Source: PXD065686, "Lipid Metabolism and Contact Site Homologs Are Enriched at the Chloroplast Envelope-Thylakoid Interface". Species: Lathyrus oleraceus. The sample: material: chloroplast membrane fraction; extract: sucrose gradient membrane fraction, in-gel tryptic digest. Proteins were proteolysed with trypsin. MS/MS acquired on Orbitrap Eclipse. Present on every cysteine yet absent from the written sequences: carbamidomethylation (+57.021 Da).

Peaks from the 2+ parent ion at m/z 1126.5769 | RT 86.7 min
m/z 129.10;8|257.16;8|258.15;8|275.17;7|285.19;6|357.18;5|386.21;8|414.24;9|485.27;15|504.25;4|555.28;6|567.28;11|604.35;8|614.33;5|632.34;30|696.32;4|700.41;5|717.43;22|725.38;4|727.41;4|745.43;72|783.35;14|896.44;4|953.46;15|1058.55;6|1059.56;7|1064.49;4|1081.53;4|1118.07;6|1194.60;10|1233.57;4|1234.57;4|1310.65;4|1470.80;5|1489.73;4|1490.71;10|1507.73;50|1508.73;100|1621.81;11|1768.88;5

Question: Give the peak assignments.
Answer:
129.10: y1-H2O+
257.16: y2-H2O+
258.15: y2-NH3+
275.17: y2+
285.19: b3+
357.18: int. DLQ
386.21: y3-H2O+
414.24: b4+
485.27: b5+
555.28: int. PTDLQ
567.28: y4+
604.35: a6+
614.33: b6-H2O+
632.34: b6+
696.32: y5+
717.43: a7+
727.41: b7-H2O+
745.43: b7+
783.35: y6+
896.44: y7+
953.46: y8+
1058.55: b10+
1059.56: b10+ M+1
1064.49: y9-NH3+
1118.07: p-NH3++
1194.60: y10+
1489.73: y13-H2O+
1490.71: y13-NH3+
1507.73: y13+

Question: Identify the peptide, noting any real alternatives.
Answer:
#1 KGVEAFIPTDLQGLSEYEQK	high